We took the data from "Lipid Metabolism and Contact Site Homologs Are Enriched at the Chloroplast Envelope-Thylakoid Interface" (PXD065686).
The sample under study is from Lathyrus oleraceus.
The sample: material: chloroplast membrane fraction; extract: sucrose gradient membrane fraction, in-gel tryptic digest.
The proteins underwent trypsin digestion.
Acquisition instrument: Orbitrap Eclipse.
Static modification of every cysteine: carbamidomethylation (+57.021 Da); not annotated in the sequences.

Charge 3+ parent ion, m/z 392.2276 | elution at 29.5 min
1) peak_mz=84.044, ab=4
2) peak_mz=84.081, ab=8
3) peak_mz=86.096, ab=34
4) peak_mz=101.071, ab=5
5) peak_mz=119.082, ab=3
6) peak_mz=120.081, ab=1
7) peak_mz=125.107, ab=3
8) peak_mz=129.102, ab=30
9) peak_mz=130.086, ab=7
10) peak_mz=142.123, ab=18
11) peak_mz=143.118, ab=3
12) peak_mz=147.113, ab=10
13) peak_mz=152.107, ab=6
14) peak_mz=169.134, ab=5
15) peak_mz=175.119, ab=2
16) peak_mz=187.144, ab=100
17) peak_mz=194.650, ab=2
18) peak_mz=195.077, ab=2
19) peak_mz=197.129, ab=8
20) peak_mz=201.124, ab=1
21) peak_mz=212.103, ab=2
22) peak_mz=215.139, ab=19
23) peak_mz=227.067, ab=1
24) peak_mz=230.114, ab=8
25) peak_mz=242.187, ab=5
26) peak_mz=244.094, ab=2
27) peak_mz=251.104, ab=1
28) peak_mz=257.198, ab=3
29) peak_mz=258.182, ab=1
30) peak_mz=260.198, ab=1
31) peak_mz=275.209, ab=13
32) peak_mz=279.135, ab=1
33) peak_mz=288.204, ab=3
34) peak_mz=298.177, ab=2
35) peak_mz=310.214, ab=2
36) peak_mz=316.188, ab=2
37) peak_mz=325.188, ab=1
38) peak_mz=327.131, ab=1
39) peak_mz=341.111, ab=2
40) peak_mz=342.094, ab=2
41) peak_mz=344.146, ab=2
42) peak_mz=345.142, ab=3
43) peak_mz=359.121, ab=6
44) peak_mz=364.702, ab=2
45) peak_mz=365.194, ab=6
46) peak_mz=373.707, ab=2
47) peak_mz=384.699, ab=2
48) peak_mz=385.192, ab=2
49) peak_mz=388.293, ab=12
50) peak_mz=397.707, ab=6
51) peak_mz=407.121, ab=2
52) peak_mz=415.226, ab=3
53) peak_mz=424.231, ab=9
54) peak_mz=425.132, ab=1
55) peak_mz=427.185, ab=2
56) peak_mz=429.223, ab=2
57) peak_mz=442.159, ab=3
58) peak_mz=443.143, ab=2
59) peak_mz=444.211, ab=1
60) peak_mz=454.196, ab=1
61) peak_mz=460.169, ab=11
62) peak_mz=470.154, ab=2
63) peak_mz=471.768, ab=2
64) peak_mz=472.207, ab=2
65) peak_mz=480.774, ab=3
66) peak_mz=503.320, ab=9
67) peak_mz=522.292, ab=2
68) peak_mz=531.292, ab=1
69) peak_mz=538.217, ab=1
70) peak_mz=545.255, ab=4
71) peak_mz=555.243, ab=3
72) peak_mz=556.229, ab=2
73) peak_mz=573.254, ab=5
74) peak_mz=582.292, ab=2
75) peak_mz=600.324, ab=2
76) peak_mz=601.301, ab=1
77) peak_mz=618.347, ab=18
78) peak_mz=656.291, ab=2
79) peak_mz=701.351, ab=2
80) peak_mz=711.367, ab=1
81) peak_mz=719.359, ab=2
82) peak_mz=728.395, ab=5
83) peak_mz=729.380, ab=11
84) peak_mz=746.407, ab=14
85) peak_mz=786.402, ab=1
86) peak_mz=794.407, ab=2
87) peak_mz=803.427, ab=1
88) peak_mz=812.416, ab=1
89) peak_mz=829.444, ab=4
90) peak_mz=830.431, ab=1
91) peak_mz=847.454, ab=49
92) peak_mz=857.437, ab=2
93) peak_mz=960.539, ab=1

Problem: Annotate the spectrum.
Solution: 147.113 [y1 +K]; 275.209 [y2 +K]; 388.293 [y3 +L]; 194.650 [y3^2+]; 503.320 [y4 +D]; 618.347 [y5 +D]; 746.407 [y6 +Q]; 373.707 [y6^2+]; 847.454 [y7 +T]; 424.231 [y7^2+]; 960.539 [y8 +L]; 480.774 [y8^2+]; 531.292 [y9^2+ +T]; 215.139 [b2 +IT]; 129.102 [y1-H2O]; 130.086 [y1-NH3]; 257.198 [y2-H2O]; 258.182 [y2-NH3]; 728.395 [y6-H2O]; 729.380 [y6-NH3]; 364.702 [y6-H2O^2+]; 365.194 [y6-NH3^2+]; 829.444 [y7-H2O]; 830.431 [y7-NH3]; 415.226 [y7-H2O^2+]; 471.768 [y8-H2O^2+]; 522.292 [y9-H2O^2+]; 197.129 [b2-H2O]; 310.214 [b3-H2O]; 187.144 [a2]; 212.103 [int. TQ-H2O]; 230.114 [int. TQ]; 242.187 [int. LK]; 244.094 [int. QD]; 298.177 [int. TLT-H2O]; 316.188 [int. TLT]; 327.131 [int. TQD-H2O]; 344.146 [int. DDL]; 345.142 [int. TQD]; 359.121 [int. QDD]; 460.169 [int. TQDD]; 472.207 [int. QDDL]; 84.044 [imm Q-NH3]; 84.081 [imm K-NH3]; 86.096 [imm L/I]; 101.071 [imm Q]

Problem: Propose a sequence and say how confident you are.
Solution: ITLTQDDLKK
Probability correct: 99%

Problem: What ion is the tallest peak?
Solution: m/z: 187.144 | Ion: a2 | Description: the first 2 residues (IT), charge 1+, minus CO

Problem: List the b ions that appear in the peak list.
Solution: b2.